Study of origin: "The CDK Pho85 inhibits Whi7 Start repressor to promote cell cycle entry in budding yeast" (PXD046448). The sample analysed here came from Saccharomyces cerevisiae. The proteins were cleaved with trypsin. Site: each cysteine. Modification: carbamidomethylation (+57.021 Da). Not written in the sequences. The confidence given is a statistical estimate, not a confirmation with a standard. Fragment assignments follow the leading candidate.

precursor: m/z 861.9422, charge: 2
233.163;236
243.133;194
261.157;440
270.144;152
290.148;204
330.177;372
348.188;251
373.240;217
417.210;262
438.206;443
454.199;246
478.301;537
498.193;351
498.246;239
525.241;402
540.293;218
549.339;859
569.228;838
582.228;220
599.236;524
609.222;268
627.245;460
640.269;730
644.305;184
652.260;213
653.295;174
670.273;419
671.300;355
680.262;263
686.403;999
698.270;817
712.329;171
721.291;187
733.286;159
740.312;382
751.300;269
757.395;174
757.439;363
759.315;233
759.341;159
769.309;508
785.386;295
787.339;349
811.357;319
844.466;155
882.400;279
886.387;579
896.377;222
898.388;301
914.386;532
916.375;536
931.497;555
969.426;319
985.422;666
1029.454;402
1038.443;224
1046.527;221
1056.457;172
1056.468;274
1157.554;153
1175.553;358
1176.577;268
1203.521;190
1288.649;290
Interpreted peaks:
| m/z | ion |
|---|---|
| 478.301 | y4 |
| 549.339 | y5 +A |
| 686.403 | y6 +H |
| 757.439 | y7 +A |
| 844.466 | y8 +S |
| 931.497 | y9 +S |
| 1046.527 | y10 +D |
| 1175.553 | y11 +E |
| 1288.649 | y12 +L |
| 261.157 | b2 +FL |
| 348.188 | b3 +S |
| 1157.554 | y11-H2O |
| 330.177 | b3-H2O |
| 417.210 | b4-H2O |
| 233.163 | a2 |
| 290.148 | internal AAF |
First choice: FLSSLEDSSAHAAFLK, very high, 99%
Elemental formula: C78H119N19O25; Calculated monoisotopic mass: 1721.8625 Da; From protein: Protein SRL3 (SRL3, P36167); Protein's organism: Saccharomyces cerevisiae; Residues whose order the peaks leave open: F1-L2, A13-K16